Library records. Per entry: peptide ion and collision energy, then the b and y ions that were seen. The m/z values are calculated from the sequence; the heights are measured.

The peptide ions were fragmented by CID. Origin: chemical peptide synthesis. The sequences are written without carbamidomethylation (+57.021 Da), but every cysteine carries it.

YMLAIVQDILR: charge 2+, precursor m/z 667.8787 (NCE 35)
<peaks>
743.441 [100] "y6"
856.525 [55] "y7"
927.562 [42] "y8"
644.373 [40] "y5"
1040.646 [37] "y9"
592.316 [36] "b5"
479.232 [27] "b4"
516.314 [22] "y4"
295.111 [18] "b2"
691.385 [18] "b6"
520.827 [16] "y9++"
408.195 [14] "b3"
819.443 [9] "b7"
1160.638 [8] "b10"
1047.554 [8] "b9"
288.203 [6] "y2"
401.287 [5] "y3"
934.470 [4] "b8"
586.347 [2] "y10++"
1171.687 [1] "y10"
428.766 [1] "y7++"
464.285 [1] "y8++"
372.224 [1] "y6++"
322.690 [1] "y5++"
</peaks>

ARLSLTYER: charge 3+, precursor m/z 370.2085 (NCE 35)
<peaks>
467.225 [100] "y3"
321.700 [82] "b6++"
284.640 [70] "y4++"
541.346 [46] "b5"
568.273 [35] "y4"
234.116 [29] "y3++"
304.162 [28] "y2"
403.232 [18] "b7++"
642.393 [16] "b6"
271.176 [15] "b5++"
428.262 [12] "b4"
175.119 [11] "y1"
341.182 [7] "y5++"
341.230 [7] "b3"
214.634 [2] "b4++"
228.146 [2] "b2"
441.240 [1] "y7++"
171.118 [1] "b3++"
681.357 [1] "y5"
519.291 [1] "y8++"
384.698 [1] "y6++"
805.457 [1] "b7"
</peaks>

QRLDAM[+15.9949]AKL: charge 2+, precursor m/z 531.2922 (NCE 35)
<peaks>
802.388 [100] "b7"
513.278 [71] "b4"
731.350 [43] "b6"
549.307 [29] "y5"
465.745 [22] "b8++"
260.197 [12] "y2"
584.315 [10] "b5"
366.179 [9] "b6++"
331.234 [8] "y3"
777.417 [4] "y7"
401.697 [4] "b7++"
285.167 [4] "b2"
930.483 [3] "b8"
478.269 [3] "y4"
398.251 [3] "b3"
664.333 [2] "y6"
467.263 [1] "y8++"
389.212 [1] "y7++"
292.661 [1] "b5++"
933.519 [1] "y8"
275.157 [1] "y5++"
332.670 [1] "y6++"
239.638 [1] "y4++"
</peaks>

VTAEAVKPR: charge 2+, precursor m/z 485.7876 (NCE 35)
<peaks>
385.730 [100] "y7++"
436.253 [82] "y8++"
570.372 [53] "y5"
770.452 [51] "y7"
499.335 [44] "y4"
400.267 [42] "y3"
272.160 [33] "b3"
272.172 [33] "y2"
699.404 [27] "b7"
699.415 [27] "y6"
571.309 [24] "b6"
201.123 [16] "b2"
401.203 [16] "b4"
472.240 [15] "b5"
350.205 [12] "b7++"
350.211 [12] "y6++"
285.690 [9] "y5++"
871.500 [5] "y8"
175.119 [3] "y1"
796.456 [1] "b8"
250.171 [1] "y4++"
398.732 [1] "b8++"
</peaks>

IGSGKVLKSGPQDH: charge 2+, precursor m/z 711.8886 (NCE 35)
<peaks>
634.354 [100] "b13++"
640.269 [79] "y6"
980.516 [56] "y9"
1267.700 [54] "b13"
881.448 [53] "y8"
655.347 [52] "y13++"
655.414 [52] "b7"
542.330 [42] "b6"
768.363 [39] "y7"
443.261 [38] "b5"
553.237 [30] "y5"
583.320 [20] "y11++"
783.509 [19] "b8"
870.541 [13] "b9"
927.562 [11] "b10"
496.215 [9] "y4"
1152.674 [8] "b12"
399.162 [4] "y3"
1024.615 [4] "b11"
271.104 [2] "y2"
</peaks>

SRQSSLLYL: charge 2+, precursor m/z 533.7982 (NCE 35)
<peaks>
468.251 [100] "b8++"
772.431 [74] "b7"
459.231 [54] "b4"
295.165 [52] "y2"
659.347 [12] "b6"
935.495 [12] "b8"
408.249 [9] "y3"
490.282 [7] "y8++"
386.719 [5] "b7++"
823.456 [4] "y7"
521.333 [4] "y4"
546.263 [3] "b5"
244.140 [2] "b2"
372.199 [2] "b3"
608.365 [2] "y5"
695.397 [1] "y6"
330.177 [1] "b6++"
230.119 [1] "b4++"
</peaks>

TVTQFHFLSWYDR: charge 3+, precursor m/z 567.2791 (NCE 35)
<peaks>
750.357 [100] "y11++"
726.321 [6] "y5"
201.123 [4] "b2"
453.209 [3] "y3"
699.833 [3] "y10++"
635.804 [2] "y9++"
639.289 [2] "y4"
487.758 [1] "b8++"
531.274 [1] "b9++"
839.405 [1] "y6"
799.891 [1] "y12++"
363.664 [1] "y5++"
763.359 [1] "b12++"
986.473 [1] "y7"
624.314 [1] "b10++"
431.216 [1] "b7++"
175.119 [1] "y1"
974.509 [1] "b8"
227.108 [1] "y3++"
320.148 [1] "y4++"
290.146 [1] "y2"
861.425 [1] "b7"
302.171 [1] "b3"
714.357 [1] "b6"
420.206 [1] "y6++"
430.230 [1] "b4"
705.846 [1] "b11++"
1061.542 [1] "b9"
357.682 [1] "b6++"
577.298 [1] "b5"
1123.532 [1] "y8"
562.270 [1] "y8++"
1270.600 [1] "y9"
1247.621 [1] "b10"
</peaks>

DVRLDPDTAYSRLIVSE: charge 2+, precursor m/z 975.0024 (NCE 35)
<peaks>
1350.690 [100] "y12"
917.489 [94] "y16++"
599.315 [54] "b5"
1138.610 [38] "y10"
484.288 [34] "b4"
811.394 [19] "b7"
696.367 [7] "b6"
901.476 [4] "b16++"
857.960 [3] "b15++"
867.955 [3] "y15++"
371.204 [2] "b3"
695.341 [2] "b12++"
808.426 [2] "b14++"
1037.563 [2] "y9"
1146.543 [2] "b10"
966.525 [2] "y8"
1465.717 [1] "y13"
912.442 [1] "b8"
1578.801 [1] "y14"
803.462 [1] "y7"
751.884 [1] "b13++"
983.479 [1] "b9"
716.430 [1] "y6"
456.725 [1] "b8++"
483.766 [1] "y8++"
1253.637 [1] "y11"
1233.575 [1] "b11"
617.291 [1] "b11++"
675.849 [1] "y12++"
573.775 [1] "b10++"
733.362 [1] "y13++"
627.322 [1] "y11++"
560.329 [1] "y5"
447.245 [1] "y4"
492.243 [1] "b9++"
334.161 [1] "y3"
1389.676 [1] "b12"
519.285 [1] "y9++"
1502.760 [1] "b13"
1615.844 [1] "b14"
1801.944 [1] "b16"
1714.912 [1] "b15"
1833.970 [1] "y16"
</peaks>

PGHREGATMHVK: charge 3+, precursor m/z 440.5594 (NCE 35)
<peaks>
611.809 [100] "y11++"
537.749 [73] "b10++"
583.298 [61] "y10++"
587.283 [41] "b11++"
353.175 [12] "b7++"
343.686 [11] "y6++"
514.769 [11] "y9++"
383.240 [9] "y3"
469.219 [9] "b9++"
246.181 [9] "y2"
147.113 [8] "y1"
615.328 [7] "y5"
937.431 [6] "b9"
317.656 [5] "b6++"
155.081 [5] "b2"
289.146 [4] "b5++"
403.699 [3] "b8++"
743.387 [3] "y7"
308.168 [2] "y5++"
705.343 [2] "b7"
577.284 [1] "b5"
292.140 [1] "b3"
372.197 [1] "y7++"
686.365 [1] "y6"
634.306 [1] "b6"
806.390 [1] "b8"
872.429 [1] "y8"
224.624 [1] "b4++"
448.242 [1] "b4"
1074.490 [1] "b10"
257.644 [1] "y4++"
192.124 [1] "y3++"
</peaks>

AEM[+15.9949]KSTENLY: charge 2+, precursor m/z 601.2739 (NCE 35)
<peaks>
510.737 [100] "b9++"
1020.467 [33] "b9"
454.195 [24] "b8++"
1001.461 [23] "y8"
565.755 [21] "y9++"
907.383 [18] "b8"
182.081 [15] "y1"
563.249 [13] "b5"
793.340 [13] "b7"
295.165 [9] "y2"
476.217 [8] "b4"
538.251 [8] "y4"
201.087 [6] "b2"
664.297 [6] "b6"
409.208 [5] "y3"
348.122 [5] "b3"
726.330 [5] "y6"
854.425 [5] "y7"
639.298 [3] "y5"
397.173 [2] "b7++"
282.128 [2] "b5++"
</peaks>

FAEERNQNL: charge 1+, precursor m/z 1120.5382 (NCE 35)
<peaks>
773.390 [100] "y6"
644.347 [24] "y5"
989.444 [18] "b8"
633.299 [16] "b5"
747.342 [13] "b6"
875.401 [11] "b7"
973.470 [7] "y8"
902.433 [6] "y7"
374.203 [2] "y3"
</peaks>

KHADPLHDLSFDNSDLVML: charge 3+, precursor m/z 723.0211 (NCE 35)
<peaks>
952.961 [100] "b17++"
1018.481 [25] "b18++"
903.426 [21] "b16++"
263.142 [5] "y2"
846.884 [5] "b15++"
858.419 [2] "y15++"
631.320 [1] "b11++"
452.225 [1] "b4"
688.833 [1] "b12++"
789.371 [1] "b14++"
514.270 [1] "b9++"
557.786 [1] "b10++"
906.424 [1] "y8"
1027.532 [1] "b9"
677.354 [1] "y6"
745.855 [1] "b13++"
362.211 [1] "y3"
791.397 [1] "y7"
549.278 [1] "b5"
662.362 [1] "b6"
914.448 [1] "b8"
590.322 [1] "y5"
951.451 [1] "y17++"
400.214 [1] "b7++"
457.728 [1] "b8++"
799.421 [1] "b7"
475.295 [1] "y4"
1053.492 [1] "y9"
809.893 [1] "y14++"
1114.564 [1] "b10"
1140.524 [1] "y10"
266.161 [1] "b2"
1253.608 [1] "y11"
337.198 [1] "b3"
1368.635 [1] "y12"
1261.632 [1] "b11"
1376.659 [1] "b12"
275.143 [1] "b5++"
</peaks>

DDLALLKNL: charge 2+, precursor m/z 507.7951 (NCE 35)
<peaks>
641.350 [100] "b6"
487.324 [80] "y4"
600.408 [68] "y5"
374.240 [63] "y3"
415.182 [58] "b4"
883.488 [53] "b8"
528.266 [52] "b5"
769.445 [48] "b7"
246.145 [47] "y2"
671.445 [43] "y6"
442.248 [33] "b8++"
344.145 [31] "b3"
784.529 [9] "y7"
392.768 [8] "y7++"
231.061 [5] "b2"
385.226 [2] "b7++"
450.282 [1] "y8++"
300.708 [1] "y5++"
336.226 [1] "y6++"
244.166 [1] "y4++"
899.556 [1] "y8"
</peaks>